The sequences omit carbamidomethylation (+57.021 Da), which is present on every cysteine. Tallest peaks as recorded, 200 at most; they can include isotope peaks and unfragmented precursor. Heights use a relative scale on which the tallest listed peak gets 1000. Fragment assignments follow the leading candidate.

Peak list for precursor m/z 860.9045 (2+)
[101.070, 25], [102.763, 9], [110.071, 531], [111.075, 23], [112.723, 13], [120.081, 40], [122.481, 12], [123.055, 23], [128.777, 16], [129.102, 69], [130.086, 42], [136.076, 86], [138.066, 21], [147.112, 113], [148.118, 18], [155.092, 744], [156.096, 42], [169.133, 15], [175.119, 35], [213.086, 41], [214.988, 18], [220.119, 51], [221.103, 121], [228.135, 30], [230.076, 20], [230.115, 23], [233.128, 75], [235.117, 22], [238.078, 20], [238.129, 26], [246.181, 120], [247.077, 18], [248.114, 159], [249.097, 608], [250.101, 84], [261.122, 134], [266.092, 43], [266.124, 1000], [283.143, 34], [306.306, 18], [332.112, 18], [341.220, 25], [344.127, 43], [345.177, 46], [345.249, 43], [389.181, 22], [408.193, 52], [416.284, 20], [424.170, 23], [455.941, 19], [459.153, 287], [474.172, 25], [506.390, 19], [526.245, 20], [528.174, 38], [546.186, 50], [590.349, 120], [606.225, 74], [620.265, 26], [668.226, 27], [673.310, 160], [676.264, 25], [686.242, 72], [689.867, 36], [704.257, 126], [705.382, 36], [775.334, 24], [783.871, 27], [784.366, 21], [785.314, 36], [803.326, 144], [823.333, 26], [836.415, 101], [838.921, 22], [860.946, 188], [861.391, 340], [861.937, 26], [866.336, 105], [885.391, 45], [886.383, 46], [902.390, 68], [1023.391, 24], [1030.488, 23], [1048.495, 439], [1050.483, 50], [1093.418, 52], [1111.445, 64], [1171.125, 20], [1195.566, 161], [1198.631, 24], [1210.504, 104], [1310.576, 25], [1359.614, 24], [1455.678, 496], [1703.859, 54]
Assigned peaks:
y1+ +K: 147.112
y2+ +V: 246.181
y3+ +V: 345.249
y4+ +A: 416.284
y6+ +SS: 590.349
y7+ +D: 705.382
y8+ +M: 836.415
y10+ +PD: 1048.495
y11+ +F: 1195.566
y13+ +PY: 1455.678
b2+ +HQ: 266.124
b4+ +PY: 526.245
b5+ +F: 673.310
b7+ +PD: 885.391
y1-H2O+: 129.102
y1-NH3+: 130.086
y10-H2O+: 1030.488
b2-H2O+: 248.114
b2-NH3+: 249.097
a2+: 238.129
internal-PD: 213.086
internal-PY-CO: 233.128
internal-PY: 261.122
internal-PDM: 344.127
internal-SSAV: 345.177
internal-QPY: 389.181
internal-PYF: 408.193
internal-PDMD: 459.153
internal-PDMDS: 546.186
internal-PYFPD: 620.265
immonium Q: 101.070
immonium H: 110.071
immonium F: 120.081
immonium Y: 136.076
immonium H M+1: 111.075
b2-NH3+ M+1: 250.101
Proposed peptide: HQPYFPDMDSSAVVK
Certainty: high, 99%
Runners-up: nothing close
Elemental formula: C77H113N19O24S | Cleavages seen: 10 of 14 | Precursor neutral mass: 1719.794 Da

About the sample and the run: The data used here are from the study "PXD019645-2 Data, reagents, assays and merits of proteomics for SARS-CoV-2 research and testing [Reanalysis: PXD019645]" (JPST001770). Protease for the digest: trypsin. These spectra were measured on Orbitrap Fusion Lumos.